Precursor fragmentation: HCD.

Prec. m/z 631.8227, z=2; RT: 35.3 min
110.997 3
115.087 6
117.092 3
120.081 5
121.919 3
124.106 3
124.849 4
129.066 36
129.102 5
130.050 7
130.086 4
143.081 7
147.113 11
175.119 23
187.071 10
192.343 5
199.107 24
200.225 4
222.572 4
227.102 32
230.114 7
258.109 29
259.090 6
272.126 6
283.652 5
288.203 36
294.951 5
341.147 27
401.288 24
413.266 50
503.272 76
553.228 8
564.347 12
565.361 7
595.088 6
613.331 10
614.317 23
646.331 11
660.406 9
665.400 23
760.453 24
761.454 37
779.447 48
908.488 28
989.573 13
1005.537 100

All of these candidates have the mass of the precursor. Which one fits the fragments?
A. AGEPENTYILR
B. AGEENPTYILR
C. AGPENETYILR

Option: A; peptide: AGEPENTYILR. Matches (b and y ions) = 11 for A, 9 for B and 7 for C.

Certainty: confident, 99%
Identified fragments:
ion	m/z
b_2+	129.066
y_1+	175.119
int GE	187.071
int EP-CO	199.107
int EP	227.102
a_3+	230.114
b_3+	258.109
y_2+	288.203
int PEN	341.147
y_3+	401.288
y_8++	503.272
y_4+	564.347
y_5+	665.400
y_6+	779.447
y_7+	908.488
y_8+	1005.537